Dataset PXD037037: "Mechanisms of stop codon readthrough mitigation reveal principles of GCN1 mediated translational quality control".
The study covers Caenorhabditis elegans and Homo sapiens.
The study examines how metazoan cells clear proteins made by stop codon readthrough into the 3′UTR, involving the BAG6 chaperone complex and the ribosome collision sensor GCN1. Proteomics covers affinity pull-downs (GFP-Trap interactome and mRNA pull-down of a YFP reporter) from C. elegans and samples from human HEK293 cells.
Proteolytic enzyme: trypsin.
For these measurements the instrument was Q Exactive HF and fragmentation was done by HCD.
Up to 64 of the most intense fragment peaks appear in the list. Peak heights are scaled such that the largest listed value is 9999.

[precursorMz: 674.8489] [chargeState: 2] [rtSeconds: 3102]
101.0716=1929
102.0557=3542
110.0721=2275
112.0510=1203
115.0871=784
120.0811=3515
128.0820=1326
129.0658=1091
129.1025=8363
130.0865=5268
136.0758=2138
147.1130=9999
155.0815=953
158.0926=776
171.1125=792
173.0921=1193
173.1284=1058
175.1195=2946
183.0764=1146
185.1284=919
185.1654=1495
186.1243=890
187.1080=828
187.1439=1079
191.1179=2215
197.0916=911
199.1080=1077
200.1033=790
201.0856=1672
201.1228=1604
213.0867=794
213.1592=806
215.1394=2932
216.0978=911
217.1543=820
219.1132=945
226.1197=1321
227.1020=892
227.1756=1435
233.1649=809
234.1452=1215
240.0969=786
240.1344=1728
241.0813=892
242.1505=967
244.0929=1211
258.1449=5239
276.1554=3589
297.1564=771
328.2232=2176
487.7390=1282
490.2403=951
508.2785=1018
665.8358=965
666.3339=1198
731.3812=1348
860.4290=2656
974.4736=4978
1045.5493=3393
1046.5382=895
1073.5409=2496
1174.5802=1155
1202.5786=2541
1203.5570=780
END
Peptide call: AFDRLQENVEK [confident, 99%]
Mods: none
Elemental formula: C58H93N17O20
Monoisotopic mass: 1347.6783 Da
Error: +3.7 ppm
Cleavages seen: 8 of 10
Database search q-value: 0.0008
Protein match: Myosin-1 (myo-1, P02567)
Precursor neutral mass: 1347.683 Da
Stretches of unproven order: A1-F2, L5-Q6
Fragment ions:
- y1, 147.1130
- y1-18, 129.1025
- y1-17, 130.0865
- y2-18, 258.1449
- b8, 974.4736
- y2, 276.1554
- immonium E, 102.0557
- immonium F, 120.0811
- a9, 1045.5493
- b7, 860.4290
- b10, 1202.5786
- b9, 1073.5409
- a2, 191.1179
- immonium Q, 101.0716
- b6, 731.3812
- b8(2+), 487.7390
- int. EN, 244.0929
- precursor-17(2+), 666.3339
- a10, 1174.5802
- y8(2+), 508.2785
- int. LQ, 242.1505
- precursor-18(2+), 665.8358
- b4, 490.2403
- b2, 219.1132
- int. EN-28, 216.0978